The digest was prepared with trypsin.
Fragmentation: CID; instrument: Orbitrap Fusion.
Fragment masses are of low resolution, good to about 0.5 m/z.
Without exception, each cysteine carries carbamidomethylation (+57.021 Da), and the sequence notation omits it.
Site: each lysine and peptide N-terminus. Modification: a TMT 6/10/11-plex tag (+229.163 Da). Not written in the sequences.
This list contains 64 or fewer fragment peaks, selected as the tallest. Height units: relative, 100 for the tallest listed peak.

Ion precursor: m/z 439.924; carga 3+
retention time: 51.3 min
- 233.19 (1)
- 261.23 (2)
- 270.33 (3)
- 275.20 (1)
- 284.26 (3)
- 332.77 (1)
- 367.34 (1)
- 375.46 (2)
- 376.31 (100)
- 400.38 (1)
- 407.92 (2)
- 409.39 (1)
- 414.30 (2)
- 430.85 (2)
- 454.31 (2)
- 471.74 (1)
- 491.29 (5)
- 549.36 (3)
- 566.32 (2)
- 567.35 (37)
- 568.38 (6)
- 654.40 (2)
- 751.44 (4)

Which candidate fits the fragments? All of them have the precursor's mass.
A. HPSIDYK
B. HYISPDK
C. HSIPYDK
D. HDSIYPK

Option C. Matched ions (b and y): 6 for A, 5 for B, 11 for C and 4 for D.

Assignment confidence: confident, 99%
Peak annotations:
284.26 → b_3 2+
376.31 → y_1
414.30 → b_5 2+
454.31 → b_2
491.29 → y_2
549.36 → b_3-H2O
567.35 → b_3
568.38 → b_3 13C
654.40 → y_3
751.44 → y_4